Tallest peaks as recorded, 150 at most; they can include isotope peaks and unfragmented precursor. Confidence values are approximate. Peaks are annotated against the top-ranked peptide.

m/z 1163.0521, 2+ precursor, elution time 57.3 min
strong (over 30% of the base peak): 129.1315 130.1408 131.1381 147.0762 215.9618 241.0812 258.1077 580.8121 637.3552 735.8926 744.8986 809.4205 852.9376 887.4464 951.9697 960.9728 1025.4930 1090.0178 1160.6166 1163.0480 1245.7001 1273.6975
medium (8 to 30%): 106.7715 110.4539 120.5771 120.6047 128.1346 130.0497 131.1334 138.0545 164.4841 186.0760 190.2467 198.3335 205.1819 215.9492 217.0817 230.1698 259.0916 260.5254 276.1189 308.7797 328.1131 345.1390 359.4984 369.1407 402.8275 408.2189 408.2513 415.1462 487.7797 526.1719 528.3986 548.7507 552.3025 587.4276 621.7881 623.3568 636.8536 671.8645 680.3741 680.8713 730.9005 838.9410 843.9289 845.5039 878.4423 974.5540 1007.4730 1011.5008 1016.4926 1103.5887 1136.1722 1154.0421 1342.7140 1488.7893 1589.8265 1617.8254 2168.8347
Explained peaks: reporter ion at 128.1346 | reporter ion at 129.1315 | reporter ion at 130.1408 | reporter ion at 131.1334 | reporter ion at 131.1381 | y1+ at 147.0762 | internal ES at 217.0817 | intact tag at 230.1698 | y2-H2O+ at 258.1077 | y2-NH3+ at 259.0916 | y2+ at 276.1189 | internal SQE at 345.1390 | b1+ at 587.4276 | b8-H2O++ at 671.8645 | b8++ at 680.8713 | b9-H2O++ at 735.8926 | b9++ at 744.8986 | b10++ at 809.4205 | b11-H2O++ at 843.9289 | b3+ at 845.5039 | b11++ at 852.9376 | b12-H2O++ at 887.4464 | b13-H2O++ at 951.9697 | b13++ at 960.9728 | b4+ at 974.5540 | b14-H2O++ at 1016.4926 | b14++ at 1025.4930 | b15++ at 1090.0178 | b5+ at 1103.5887 | p-H2O++ at 1154.0421 | b6+ at 1160.6166 | p++ at 1163.0480 | a7+ at 1245.7001 | b7+ at 1273.6975 | b8-H2O+ at 1342.7140 | b9+ at 1488.7893 | b10+ at 1617.8254
Candidate peptides:
* [TMT6plex]-K[TMT6plex]EEEEGISQESSEEEQ (very high, 99%)
PTMs: a TMT 6/10/11-plex tag on the N-terminus and a TMT 6/10/11-plex tag on K1; Precursor mass error: -0.5 ppm; Matched intensity: 63%; Cleavages seen: 13 of 15; Taxon: Homo sapiens; Termini: one end was not made by the enzyme; Residues whose order the peaks leave open: S12-E13

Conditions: Material from Homo sapiens was analysed. MHC-I peptide immunoprecipitation from melanoma cell lines treated with MEK inhibitors (binimetinib or trametinib), multiplexed quantitative LC-MS/MS on Orbitrap Q Exactive HF-X or Orbitrap Exploris 480. The sample: strain: SK-MEL-2; material: melanoma cells. Cleaved with trypsin. MS instrument: Orbitrap Exploris 480 | fragmentation: HCD.